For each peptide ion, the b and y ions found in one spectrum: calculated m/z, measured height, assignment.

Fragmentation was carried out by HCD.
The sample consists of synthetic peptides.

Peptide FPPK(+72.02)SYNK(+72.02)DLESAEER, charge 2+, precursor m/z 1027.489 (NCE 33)
#1 175.12 = 226 (y1)
#2 245.13 = 148 (b2)
#3 304.16 = 77 (y2)
#4 433.20 = 32 (y3)
#5 504.24 = 21 (y4)
#6 542.30 = 35 (b4)
#7 591.27 = 119 (y5)
#8 720.32 = 54 (y6)
#9 792.39 = 25 (b6)
#10 833.40 = 165 (y7)
#11 905.43 = 261 (y14(2+))
#12 948.43 = 125 (y8)
#13 953.96 = 1000 (y15(2+))
#14 1148.54 = 85 (y9)
#15 1262.59 = 157 (y10)
#16 1425.65 = 149 (y11)
#17 1512.68 = 354 (y12)
#18 1712.80 = 65 (y13)
#19 1809.85 = 497 (y14)

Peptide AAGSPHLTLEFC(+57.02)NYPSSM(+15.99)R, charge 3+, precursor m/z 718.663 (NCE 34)
#1 143.08 = 94 (b2)
#2 175.12 = 691 (y1)
#3 205.10 = 78 (y3(2+))
#4 297.14 = 218 (y5(2+))
#5 496.22 = 151 (y4)
#6 593.27 = 1000 (y5)
#7 634.33 = 206 (b7)
#8 735.38 = 101 (b8)
#9 756.33 = 105 (y6)
#10 848.46 = 254 (b9)
#11 870.38 = 160 (y7)
#12 977.51 = 475 (b10)
#13 1124.57 = 161 (b11)
#14 1284.60 = 135 (b12)

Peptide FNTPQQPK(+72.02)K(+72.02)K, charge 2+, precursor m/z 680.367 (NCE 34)
#1 147.11 = 159 (y1)
#2 262.12 = 547 (b2)
#3 347.23 = 214 (y2)
#4 363.17 = 150 (b3)
#5 450.76 = 40 (y6(2+))
#6 499.29 = 472 (y7(2+))
#7 547.34 = 59 (y3)
#8 549.81 = 133 (y8(2+))
#9 644.40 = 1000 (y4)
#10 772.46 = 157 (y5)
#11 900.51 = 129 (y6)
#12 997.57 = 795 (y7)
#13 1098.62 = 123 (y8)

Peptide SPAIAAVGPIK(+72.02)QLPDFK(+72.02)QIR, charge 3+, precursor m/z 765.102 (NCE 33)
#1 175.12 = 76 (y1)
#2 185.09 = 52 (b2)
#3 256.13 = 116 (b3)
#4 288.20 = 28 (y2)
#5 369.21 = 62 (b4)
#6 416.26 = 37 (y3)
#7 440.25 = 73 (b5)
#8 488.27 = 171 (y7(2+))
#9 511.29 = 137 (b6)
#10 539.32 = 52 (b11(2+))
#11 544.81 = 13 (y8(2+))
#12 610.36 = 173 (b7)
#13 616.38 = 43 (y4)
#14 667.38 = 106 (b8)
#15 708.90 = 5 (y10(2+))
#16 763.45 = 221 (y5)
#17 765.44 = 14 (y11(2+))
#18 813.96 = 6 (y12(2+))
#19 842.48 = 7 (y13(2+))
#20 877.51 = 97 (b10)
#21 878.47 = 73 (y6)
#22 975.53 = 1000 (y7)
#23 1077.63 = 28 (b11)
#24 1088.61 = 147 (y8)
#25 1205.69 = 26 (b12)
#26 1216.67 = 127 (y9)
#27 1318.77 = 7 (b13)
#28 1416.78 = 33 (y10)